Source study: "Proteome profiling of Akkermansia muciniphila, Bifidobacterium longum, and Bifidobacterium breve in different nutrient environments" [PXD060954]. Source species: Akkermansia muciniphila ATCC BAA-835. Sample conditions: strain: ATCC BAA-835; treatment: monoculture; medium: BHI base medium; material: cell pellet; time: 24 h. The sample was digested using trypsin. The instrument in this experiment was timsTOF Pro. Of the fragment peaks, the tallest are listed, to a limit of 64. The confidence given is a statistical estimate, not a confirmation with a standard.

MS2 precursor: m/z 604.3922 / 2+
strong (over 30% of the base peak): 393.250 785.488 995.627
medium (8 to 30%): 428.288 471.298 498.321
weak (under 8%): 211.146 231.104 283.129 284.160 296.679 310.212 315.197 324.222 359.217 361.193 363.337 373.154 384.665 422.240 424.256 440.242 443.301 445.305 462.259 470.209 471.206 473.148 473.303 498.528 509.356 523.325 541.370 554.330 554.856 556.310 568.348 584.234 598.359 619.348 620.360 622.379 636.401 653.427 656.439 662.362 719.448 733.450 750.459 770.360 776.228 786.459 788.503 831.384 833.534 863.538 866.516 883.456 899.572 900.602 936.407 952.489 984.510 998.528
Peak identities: 315.197 = y3 +PAK, 428.288 = y4 +L, 541.370 = y5 +L, 785.488 = y7 +PF, 393.250 = y7^2, 995.627 = y9 +PI, 498.321 = y9^2, 554.856 = y10^2 +L, 310.212 = b3 +VLP, 211.146 = internal LP, 471.298 = internal IPFL, 568.348 = internal PIPFL
Best candidate: VLPIPFLLPAK
Estimated probability: 99%
Modifications: none | Chemical formula: C62H102N12O12 | Calculated monoisotopic mass: 1206.7740 Da | Error: -3.4 ppm | Bonds covered: 7 of 10 | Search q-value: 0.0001 | Protein: Metallophosphoesterase (Amuc_0149, B2ULU9) | Location: 259-269 | Neutral mass: 1206.770 Da